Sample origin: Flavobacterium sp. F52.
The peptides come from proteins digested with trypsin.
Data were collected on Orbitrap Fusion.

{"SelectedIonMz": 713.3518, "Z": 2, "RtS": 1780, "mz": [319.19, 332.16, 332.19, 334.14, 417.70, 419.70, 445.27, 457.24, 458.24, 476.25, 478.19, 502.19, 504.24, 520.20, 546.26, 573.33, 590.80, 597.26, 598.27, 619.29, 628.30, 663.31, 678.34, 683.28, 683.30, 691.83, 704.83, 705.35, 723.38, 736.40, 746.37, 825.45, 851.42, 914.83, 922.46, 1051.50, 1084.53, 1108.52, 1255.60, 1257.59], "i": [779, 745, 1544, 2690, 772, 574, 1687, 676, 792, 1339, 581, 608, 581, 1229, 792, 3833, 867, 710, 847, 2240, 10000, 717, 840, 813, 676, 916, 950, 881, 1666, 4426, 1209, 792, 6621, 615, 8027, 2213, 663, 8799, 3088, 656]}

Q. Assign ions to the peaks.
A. 332.19 y4, 445.27 y5, 573.33 y6, 736.40 y7, 851.42 y8, 922.46 y9, 1051.50 y10, 1108.52 y11, 1255.60 y12, 628.30 y12²⁺, 504.24 b5, 417.70 y8-NH3²⁺, 546.26 y11-NH3²⁺, 619.29 y12-H2O²⁺, 476.25 a5, 704.83 p-NH3²⁺, 334.14 internal FGE, 478.19 internal ADYQ

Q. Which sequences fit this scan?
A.
1. AVFGEADYQLGGAK (prob. 85%)
2. AVFGEADYQIGGAK (prob. 15%)
The sequence fits with Ile and with Leu.

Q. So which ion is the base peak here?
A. mz=628.30; ion=y12²⁺; description=the last 12 residues (FGEADYQLGGAK), charge 2+

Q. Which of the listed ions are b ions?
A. b5.